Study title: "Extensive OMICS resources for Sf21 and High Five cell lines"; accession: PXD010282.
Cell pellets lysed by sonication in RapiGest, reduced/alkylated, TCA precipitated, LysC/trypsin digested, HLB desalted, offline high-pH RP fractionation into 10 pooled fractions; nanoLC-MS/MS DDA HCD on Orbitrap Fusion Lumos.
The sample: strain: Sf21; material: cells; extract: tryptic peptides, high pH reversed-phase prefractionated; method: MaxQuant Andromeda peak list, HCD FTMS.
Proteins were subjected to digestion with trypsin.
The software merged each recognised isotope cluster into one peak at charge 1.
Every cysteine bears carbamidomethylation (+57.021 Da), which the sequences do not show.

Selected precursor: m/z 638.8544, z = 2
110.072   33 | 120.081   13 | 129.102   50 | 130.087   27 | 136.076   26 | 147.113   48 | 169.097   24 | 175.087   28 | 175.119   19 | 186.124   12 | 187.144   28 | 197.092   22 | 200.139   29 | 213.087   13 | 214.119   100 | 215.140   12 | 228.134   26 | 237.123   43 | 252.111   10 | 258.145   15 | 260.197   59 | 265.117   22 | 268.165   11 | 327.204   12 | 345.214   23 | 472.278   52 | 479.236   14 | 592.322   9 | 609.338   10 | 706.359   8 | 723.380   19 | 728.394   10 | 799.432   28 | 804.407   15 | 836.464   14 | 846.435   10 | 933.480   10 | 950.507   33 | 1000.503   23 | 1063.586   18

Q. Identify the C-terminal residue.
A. Lysine (K)

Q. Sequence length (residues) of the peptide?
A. A total of 11 residues.

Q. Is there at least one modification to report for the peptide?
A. No modification to report.

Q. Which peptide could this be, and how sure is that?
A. VNININHPDIK (confidence 0.99)

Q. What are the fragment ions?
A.
110.072 → imm. H
129.102 → y1-H2O
130.087 → y1-NH3
147.113 → y1
186.124 → a2
197.092 → b2-NH3
200.139 → internal NI-CO
213.087 → internal PD
214.119 → b2
228.134 → internal NI
252.111 → internal NH
260.197 → y2
327.204 → b3
472.278 → y4
479.236 → internal NINH
609.338 → y5
706.359 → y6-NH3
723.380 → y6
836.464 → y7
933.480 → y8-NH3
950.507 → y8
1063.586 → y9

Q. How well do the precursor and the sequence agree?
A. The expected m/z is 638.8540, making the error +0.6 ppm.

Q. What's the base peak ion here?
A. m/z 214.119 is identified as b2, representing the first 2 residues (VN), charge 1+.

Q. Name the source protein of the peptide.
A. Transient receptor potential cation channel protein painless (LOC118267414, A0A9R0D1Z4, Spodoptera frugiperda), residues 378 to 388 (not unique: other genes encoding it, 1).

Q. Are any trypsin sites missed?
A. Missed cleavages: none.